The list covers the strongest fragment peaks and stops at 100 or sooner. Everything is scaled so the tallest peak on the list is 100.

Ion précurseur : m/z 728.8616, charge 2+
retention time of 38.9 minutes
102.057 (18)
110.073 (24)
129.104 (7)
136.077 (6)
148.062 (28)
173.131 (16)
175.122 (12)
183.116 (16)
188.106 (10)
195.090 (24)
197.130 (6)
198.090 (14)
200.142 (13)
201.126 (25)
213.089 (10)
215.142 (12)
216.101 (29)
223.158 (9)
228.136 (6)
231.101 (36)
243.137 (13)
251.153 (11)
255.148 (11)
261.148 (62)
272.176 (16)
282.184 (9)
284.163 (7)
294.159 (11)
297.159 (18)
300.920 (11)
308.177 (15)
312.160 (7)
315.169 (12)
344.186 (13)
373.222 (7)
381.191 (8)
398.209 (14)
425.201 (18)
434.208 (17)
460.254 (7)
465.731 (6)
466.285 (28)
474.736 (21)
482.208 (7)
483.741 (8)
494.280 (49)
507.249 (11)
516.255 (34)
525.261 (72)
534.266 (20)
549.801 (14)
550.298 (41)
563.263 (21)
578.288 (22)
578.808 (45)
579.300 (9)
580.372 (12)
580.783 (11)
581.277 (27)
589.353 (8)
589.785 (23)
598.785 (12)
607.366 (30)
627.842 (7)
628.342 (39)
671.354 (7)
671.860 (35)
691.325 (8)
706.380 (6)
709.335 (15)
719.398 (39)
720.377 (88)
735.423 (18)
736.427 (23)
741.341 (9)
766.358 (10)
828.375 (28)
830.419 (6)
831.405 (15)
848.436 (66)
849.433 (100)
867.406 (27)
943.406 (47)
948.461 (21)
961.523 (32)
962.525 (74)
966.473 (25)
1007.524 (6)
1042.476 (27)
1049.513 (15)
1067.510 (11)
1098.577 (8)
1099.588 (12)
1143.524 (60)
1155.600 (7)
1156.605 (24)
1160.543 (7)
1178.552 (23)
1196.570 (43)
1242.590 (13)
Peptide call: EGGHTVGAGTVTEIE, firm
Modifications: none | Theoretical neutral mass: 1455.6842 Da | Explained intensity: 29% | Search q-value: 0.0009 | Neutral mass: 1455.709 Da | Cleavage: one end was not made by the enzyme | Stretches of unproven order: E1-T5, G7-A8
Explained peaks: 102.057 (a1); 110.073 (immonium H); 148.062 (y1); 216.101 (a3); 228.136 (internal-VGA); 243.137 (y2-H2O); 261.148 (y2); 344.186 (internal-TEI); 425.201 (b10-H2O(2+)); 434.208 (b10(2+)); 474.736 (b11-H2O(2+)); 482.208 (b5); 483.741 (b11(2+)); 525.261 (b12-H2O(2+)); 534.266 (b12(2+)); 563.263 (b6-H2O); 581.277 (b6); 589.785 (b13-H2O(2+)); 598.785 (b13(2+)); 691.325 (b8-H2O); 709.335 (b8); 766.358 (b9); 867.406 (b10); 948.461 (b11-H2O); 966.473 (b11); 1049.513 (b12-H2O); 1178.552 (b13-H2O); 1196.570 (b13)

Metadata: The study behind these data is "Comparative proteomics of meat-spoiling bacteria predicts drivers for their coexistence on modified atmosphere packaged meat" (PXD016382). The sample: material: bacterial cells; medium: meat simulation medium; time: exponential growth phase. Digest: trypsin. The mass spectrometer used was Q Exactive HF-X, with HCD as the fragmentation method.